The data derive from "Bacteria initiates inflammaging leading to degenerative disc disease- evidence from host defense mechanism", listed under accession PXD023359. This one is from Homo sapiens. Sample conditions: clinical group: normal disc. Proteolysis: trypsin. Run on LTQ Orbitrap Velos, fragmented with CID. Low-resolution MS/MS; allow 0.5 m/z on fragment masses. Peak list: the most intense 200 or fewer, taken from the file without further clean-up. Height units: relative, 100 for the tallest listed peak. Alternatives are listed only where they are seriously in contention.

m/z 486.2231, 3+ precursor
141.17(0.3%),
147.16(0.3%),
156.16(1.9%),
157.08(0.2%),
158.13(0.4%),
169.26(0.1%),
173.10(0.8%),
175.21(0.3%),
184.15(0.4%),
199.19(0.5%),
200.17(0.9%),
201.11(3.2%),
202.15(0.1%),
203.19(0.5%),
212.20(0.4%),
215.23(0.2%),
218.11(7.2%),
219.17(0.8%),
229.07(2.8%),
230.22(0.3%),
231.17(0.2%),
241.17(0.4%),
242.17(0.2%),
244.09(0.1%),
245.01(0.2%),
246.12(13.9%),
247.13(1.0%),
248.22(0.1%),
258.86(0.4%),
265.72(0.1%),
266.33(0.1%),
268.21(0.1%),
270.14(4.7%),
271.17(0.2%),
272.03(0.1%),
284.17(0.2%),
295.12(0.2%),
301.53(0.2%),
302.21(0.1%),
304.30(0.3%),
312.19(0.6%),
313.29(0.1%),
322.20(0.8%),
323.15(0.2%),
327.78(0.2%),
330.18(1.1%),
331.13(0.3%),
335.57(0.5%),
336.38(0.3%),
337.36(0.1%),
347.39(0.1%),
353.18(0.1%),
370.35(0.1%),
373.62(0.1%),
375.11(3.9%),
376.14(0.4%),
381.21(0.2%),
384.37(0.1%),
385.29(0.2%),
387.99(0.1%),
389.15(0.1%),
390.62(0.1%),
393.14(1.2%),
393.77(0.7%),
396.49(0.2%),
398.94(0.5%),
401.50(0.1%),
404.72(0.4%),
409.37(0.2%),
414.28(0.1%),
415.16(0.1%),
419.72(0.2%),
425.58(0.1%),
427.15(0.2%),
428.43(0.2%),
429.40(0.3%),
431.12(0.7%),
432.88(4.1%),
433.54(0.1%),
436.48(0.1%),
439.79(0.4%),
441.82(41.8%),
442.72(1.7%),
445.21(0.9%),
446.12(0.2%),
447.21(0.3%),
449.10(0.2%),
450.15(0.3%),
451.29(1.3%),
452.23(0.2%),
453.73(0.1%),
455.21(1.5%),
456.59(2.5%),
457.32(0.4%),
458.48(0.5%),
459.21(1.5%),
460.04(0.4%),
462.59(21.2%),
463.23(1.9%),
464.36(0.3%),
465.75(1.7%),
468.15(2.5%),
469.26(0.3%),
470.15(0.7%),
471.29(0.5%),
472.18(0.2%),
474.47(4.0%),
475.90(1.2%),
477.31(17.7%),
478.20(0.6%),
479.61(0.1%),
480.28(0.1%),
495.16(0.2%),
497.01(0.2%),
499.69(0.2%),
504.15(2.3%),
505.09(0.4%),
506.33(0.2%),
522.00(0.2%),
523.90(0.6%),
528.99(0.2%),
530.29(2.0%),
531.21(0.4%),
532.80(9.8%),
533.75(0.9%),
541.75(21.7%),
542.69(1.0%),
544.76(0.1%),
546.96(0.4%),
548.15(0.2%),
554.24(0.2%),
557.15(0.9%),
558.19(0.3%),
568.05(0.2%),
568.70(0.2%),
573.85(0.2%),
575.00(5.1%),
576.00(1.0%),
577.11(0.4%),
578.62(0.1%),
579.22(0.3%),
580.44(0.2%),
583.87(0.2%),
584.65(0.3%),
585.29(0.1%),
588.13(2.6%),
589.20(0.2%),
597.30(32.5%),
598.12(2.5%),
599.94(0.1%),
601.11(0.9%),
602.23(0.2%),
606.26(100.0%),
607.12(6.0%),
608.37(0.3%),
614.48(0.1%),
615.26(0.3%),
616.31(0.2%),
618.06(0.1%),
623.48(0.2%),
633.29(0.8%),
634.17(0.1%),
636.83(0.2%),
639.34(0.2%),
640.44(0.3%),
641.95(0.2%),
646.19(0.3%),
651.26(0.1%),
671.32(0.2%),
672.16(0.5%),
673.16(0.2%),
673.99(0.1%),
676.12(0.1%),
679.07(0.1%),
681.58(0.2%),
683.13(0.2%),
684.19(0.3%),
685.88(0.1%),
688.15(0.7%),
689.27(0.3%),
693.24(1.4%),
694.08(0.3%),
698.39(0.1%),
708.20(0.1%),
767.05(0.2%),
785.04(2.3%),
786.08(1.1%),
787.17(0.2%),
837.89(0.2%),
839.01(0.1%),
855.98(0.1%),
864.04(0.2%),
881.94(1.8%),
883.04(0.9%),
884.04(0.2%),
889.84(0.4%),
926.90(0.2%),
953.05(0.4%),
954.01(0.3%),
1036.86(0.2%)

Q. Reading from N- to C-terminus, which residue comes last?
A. That is arginine (R).

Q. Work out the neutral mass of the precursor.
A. The expression (m/z − 1.00728) × 3 evaluates to 1455.647 Da.

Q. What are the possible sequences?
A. AC[Propionamide]EEAPPSAAHFR, 99%

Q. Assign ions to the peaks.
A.
* 606.26 = y11 2+
* 441.82 = y8 2+
* 597.30 = y11-H2O 2+
* 541.75 = y10 2+
* 462.59 = y12 3+
* 477.31 = y9 2+
* 246.12 = b2
* 532.80 = y10-H2O 2+
* 218.11 = a2
* 432.88 = y8-H2O 2+
* 375.11 = b3
* 229.07 = b2-NH3
* 468.15 = y9-H2O 2+
* 504.15 = b4
* 530.29 = y4
* 376.14 = b3 M+1
* 531.21 = y4 M+1
* 505.09 = b4 M+1

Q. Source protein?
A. Cartilage intermediate layer protein 1 (CILP, O75339), residues 901 to 913.